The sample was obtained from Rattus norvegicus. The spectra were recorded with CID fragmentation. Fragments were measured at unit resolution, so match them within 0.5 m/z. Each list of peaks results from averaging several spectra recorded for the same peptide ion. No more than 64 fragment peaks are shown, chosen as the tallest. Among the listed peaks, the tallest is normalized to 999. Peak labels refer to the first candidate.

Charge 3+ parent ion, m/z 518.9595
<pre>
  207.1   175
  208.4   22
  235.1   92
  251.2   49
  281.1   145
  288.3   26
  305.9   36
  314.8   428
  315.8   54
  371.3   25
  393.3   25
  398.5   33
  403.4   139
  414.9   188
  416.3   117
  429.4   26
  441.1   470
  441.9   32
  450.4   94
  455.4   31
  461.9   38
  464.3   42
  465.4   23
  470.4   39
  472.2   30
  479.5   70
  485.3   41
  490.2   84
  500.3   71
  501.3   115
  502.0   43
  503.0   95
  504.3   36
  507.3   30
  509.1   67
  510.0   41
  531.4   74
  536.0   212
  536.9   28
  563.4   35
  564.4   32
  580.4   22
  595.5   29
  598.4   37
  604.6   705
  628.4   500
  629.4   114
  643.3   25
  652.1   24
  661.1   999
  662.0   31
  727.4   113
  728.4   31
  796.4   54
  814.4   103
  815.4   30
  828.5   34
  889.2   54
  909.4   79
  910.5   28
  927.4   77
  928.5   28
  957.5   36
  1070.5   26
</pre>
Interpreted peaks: 288.3 [y2]; 416.3 [y3]; 531.4 [y4]; 628.4 [y5]; 314.8 [y5 2+]; 371.3 [y6 2+]; 828.5 [y7]; 414.9 [y7 2+]; 957.5 [y8]; 479.5 [y8 2+]; 536.0 [y9 2+]; 604.6 [y10 2+]; 403.4 [y10 3+]; 661.1 [y11 2+]; 441.1 [y11 3+]; 490.2 [y12 3+]; 235.1 [b2]; 485.3 [b4]; 598.4 [b5]; 727.4 [b6]; 814.4 [b7]; 927.4 [b8]; 464.3 [b8 2+]; 580.4 [b5-H2O]; 796.4 [b7-H2O]; 207.1 [a2]; 629.4 [y5 13C]; 728.4 [b6 13C]; 815.4 [b7 13C]; 928.5 [b8 13C]
Match: SFLHLESLPDKLR
Match confidence: 0.99
Molecular formula: C71H115N19O20 | Monoisotopic mass: 1553.8566 Da | Matched intensity: 76% | Cleavages seen: 11 of 12 | Protein match: Alpha-2-macroglobulin (A2m, P06238) | Position in protein: 460-472